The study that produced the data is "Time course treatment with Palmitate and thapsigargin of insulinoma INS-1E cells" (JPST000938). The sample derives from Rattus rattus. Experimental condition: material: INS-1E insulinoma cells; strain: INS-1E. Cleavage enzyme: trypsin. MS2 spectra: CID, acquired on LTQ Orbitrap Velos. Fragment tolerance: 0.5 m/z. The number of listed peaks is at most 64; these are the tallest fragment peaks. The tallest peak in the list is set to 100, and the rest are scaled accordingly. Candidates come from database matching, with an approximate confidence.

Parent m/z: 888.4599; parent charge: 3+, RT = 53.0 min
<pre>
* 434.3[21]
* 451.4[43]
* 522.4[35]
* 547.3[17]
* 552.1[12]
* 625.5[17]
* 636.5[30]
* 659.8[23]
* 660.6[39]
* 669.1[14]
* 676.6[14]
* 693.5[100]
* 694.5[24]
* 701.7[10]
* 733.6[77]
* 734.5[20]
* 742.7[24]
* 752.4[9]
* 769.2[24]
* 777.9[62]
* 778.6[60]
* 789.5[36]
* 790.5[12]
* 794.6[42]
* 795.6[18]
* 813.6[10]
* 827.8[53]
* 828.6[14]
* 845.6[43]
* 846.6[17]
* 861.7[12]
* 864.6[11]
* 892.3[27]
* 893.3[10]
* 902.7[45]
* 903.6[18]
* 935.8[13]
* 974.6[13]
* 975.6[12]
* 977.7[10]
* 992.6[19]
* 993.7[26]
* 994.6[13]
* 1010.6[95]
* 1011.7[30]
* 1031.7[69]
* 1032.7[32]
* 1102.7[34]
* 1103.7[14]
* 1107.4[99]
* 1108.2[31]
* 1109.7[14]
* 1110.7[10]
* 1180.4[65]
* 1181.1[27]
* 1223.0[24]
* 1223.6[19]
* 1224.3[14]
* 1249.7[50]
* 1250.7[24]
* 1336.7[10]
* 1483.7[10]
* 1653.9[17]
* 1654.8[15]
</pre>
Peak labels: b1 434.3, y1 451.4, y2 522.4, b2 547.3, y3 636.5, b3 660.6, b9++ 669.1, y4 693.5, y4 13C 694.5, b10-H2O++ 733.6, b10++ 742.7, b11-H2O++ 769.2, b11++ 777.9, b4 789.5, b4 13C 790.5, y5 794.6, y5 13C 795.6, b12++ 827.8, y6-NH3 864.6, b13++ 892.3, b5 902.7, b5 13C 903.6, b14++ 935.8, y7-H2O 992.6, y16-H2O++ or y7-NH3 993.7, y7 1010.6, y7 13C 1011.7, b6 1031.7, b6 13C 1032.7, b7 1102.7, b7 13C 1103.7, b18++ 1107.4, y8 1109.7, y8 13C 1110.7, b8 1249.7, b8 13C 1250.7, b9 1336.7, b10 1483.7, b12 1653.9, b12 13C 1654.8
Peptide: [iTRAQ8plex]-ELLELEAM[Oxidation]SM[Oxidation]AVESTGNAK[iTRAQ8plex] - 99%
Modified residues: an iTRAQ 8-plex tag on the N-terminus, oxidation on M8, oxidation on M10 and an iTRAQ 8-plex tag on K19 | Chemical formula: C98[13C]14H191N27[15N]2O40S2 | Mass error: -2.9 ppm | Bonds covered: 18 of 18 | From protein: Major vault protein (Mvp, Q62667) | Location: 705-723 | Neutral mass: 2662.358 Da | Order taken from the database: none